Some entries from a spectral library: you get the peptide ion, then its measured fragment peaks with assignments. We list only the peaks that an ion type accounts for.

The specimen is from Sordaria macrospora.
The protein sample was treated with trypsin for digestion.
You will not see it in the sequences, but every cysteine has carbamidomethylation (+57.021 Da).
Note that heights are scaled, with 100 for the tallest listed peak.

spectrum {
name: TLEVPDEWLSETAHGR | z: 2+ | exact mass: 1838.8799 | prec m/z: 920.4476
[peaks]
175.118|1 y1,183.112|2 LS-H2O internal,187.144|23 a2,197.128|1 b2-H2O,201.123|3 LS internal
213.086|3 PD internal,215.139|27 b2,229.118|2 EV internal,232.140|3 y2,243.134|1 LE internal
316.185|1 a3,326.171|2 b3-H2O,342.129|5 PDE internal,344.181|40 b3,369.200|4 y3
415.254|3 a4,440.238|2 y4,443.251|5 b4,528.208|4 PDEW internal,541.284|5 y5
593.286|1 y10++,641.295|3 PDEWL internal,670.327|4 y6,690.315|2 y12-H2O++,699.325|14 y12++
748.858|4 y13++,757.357|18 y7,870.443|13 y8,1056.525|13 y9,1167.546|2 y10-H2O
1185.564|12 y10,1300.585|6 y11,1379.632|4 y12-H2O,1380.618|3 y12-NH3,1397.645|100 y12
1496.723|6 y13,1625.762|5 y14
}
Chance of being right: 0.99

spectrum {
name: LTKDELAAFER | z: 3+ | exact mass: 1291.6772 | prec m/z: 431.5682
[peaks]
102.055|3 imm E,115.087|8 AA-CO internal,120.081|26 imm F,143.082|4 AA internal,158.092|5 y1-NH3
175.119|38 y1,185.128|3 LA internal,187.144|13 a2,191.118|9 AF-CO internal,215.139|7 b2
219.113|6 AF internal,226.118|10 y3++,230.150|6 TK internal,244.128|8 KD internal,245.077|8 DE internal
249.123|4 FE-CO internal,277.118|5 FE internal,287.134|5 y2-NH3,304.161|22 y2,345.177|4 TKD internal
355.163|2 KDE-H2O internal,358.161|7 DEL internal,373.172|2 KDE internal,434.203|5 y3-NH3,440.252|4 b4-H2O
451.229|62 y3,458.261|10 b4,486.255|6 KDEL internal,522.267|100 y4,539.780|3 y9++
559.307|12 a5,569.293|7 b5-H2O,587.303|24 b5,593.305|70 y5,672.389|21 a6
682.375|2 b6-H2O,700.387|12 b6,706.381|6 y6,771.420|5 b7,835.423|6 y7
950.465|24 y8
}
Chance of being right: 0.99

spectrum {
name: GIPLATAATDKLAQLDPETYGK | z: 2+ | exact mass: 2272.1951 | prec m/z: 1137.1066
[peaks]
183.149|7 IP-CO internal,204.134|7 y2,211.144|7 IP internal,268.166|7 b3,282.181|11 PLA internal
310.140|4 PET-H2O internal,328.151|4 PET internal,367.198|12 y3,383.228|5 PLAT internal,424.292|5 a5
452.287|6 b5,454.265|3 PLATA internal,468.246|14 y4,553.338|3 b6,606.365|4 b7-H2O
624.371|2 b7,676.329|5 y6-H2O,694.340|100 y6,809.367|14 y7,911.481|4 b10
922.454|8 y8,946.986|3 y18++,1039.571|2 b11,1043.049|3 y20-H2O++,1050.514|9 y9
1052.052|26 y20++,1121.546|14 y10,1128.107|3 precursor-H2O++,1128.593|7 precursor-NH3++,1134.651|2 b12-H2O
1152.668|11 b12,1223.702|8 b13,1234.627|10 y11,1351.755|6 b14,1362.715|10 y12
1464.853|6 b15,1477.763|10 y13,1561.855|5 b16-H2O,1578.802|15 y14,1579.868|48 b16
1649.837|17 y15,1720.866|14 y16,1805.973|4 b18,1821.936|11 y17
}
Chance of being right: 0.99